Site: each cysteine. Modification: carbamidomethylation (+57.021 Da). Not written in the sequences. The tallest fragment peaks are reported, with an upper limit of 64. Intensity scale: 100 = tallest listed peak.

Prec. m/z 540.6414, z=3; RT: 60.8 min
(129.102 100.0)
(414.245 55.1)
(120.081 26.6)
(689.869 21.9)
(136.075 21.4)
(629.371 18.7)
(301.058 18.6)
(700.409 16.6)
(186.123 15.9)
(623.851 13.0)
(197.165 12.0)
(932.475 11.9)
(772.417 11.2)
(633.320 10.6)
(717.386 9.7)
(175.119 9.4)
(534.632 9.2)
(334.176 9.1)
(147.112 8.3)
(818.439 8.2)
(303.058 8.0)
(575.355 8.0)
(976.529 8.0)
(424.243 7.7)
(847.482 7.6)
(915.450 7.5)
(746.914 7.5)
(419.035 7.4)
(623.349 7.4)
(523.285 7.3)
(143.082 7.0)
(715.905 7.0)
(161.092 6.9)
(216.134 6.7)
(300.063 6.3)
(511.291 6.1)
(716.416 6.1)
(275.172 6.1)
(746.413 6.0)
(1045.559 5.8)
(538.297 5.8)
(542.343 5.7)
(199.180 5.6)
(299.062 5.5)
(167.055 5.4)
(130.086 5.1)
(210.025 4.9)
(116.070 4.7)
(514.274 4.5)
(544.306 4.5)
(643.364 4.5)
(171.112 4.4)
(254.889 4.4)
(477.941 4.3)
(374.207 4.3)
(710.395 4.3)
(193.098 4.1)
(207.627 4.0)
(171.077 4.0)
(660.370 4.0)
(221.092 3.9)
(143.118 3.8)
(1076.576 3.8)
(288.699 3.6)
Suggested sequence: KILGYINTGKQEGAK
How sure: secure
Chemical formula: C72H122N20O22
Calculated monoisotopic mass: 1618.9043 Da
Mass error: -1.2 ppm
Bond coverage: 10 of 14
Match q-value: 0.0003
Source protein: Aldehyde dehydrogenase, mitochondrial (ALDH2, P05091)
Protein positions: 369-383
Organism: Homo sapiens
Precursor neutral mass: 1618.902 Da
Order taken from the database: G4-Y5, K10-E12, G13-A14
Marked peaks: {"129.102": "y1-H2O", "130.086": "y1-NH3", "136.075": "immonium Y", "147.112": "y1", "275.172": "y3", "334.176": "internal LGY", "514.274": "y10-H2O 2+", "523.285": "y10 2+", "534.632": "precursor-H2O 3+", "575.355": "b5", "633.320": "y12 2+", "660.370": "y6", "689.869": "y13 2+", "717.386": "y7", "746.413": "y14 2+", "746.914": "y14 2+ 13C", "818.439": "y8", "915.450": "y9-NH3", "932.475": "y9", "1045.559": "y10"}
Likely co-fragmented peptide: STGKGIVEFASKPAAR [z=3] - y1 175.119, y4 414.245, y5 542.343, b6 544.306, y6 629.371, y7 700.409, b8 772.417, y8 847.482

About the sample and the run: The study's record names Homo sapiens and Mus musculus. Proteolysis was carried out with trypsin. The instrument was Q Exactive.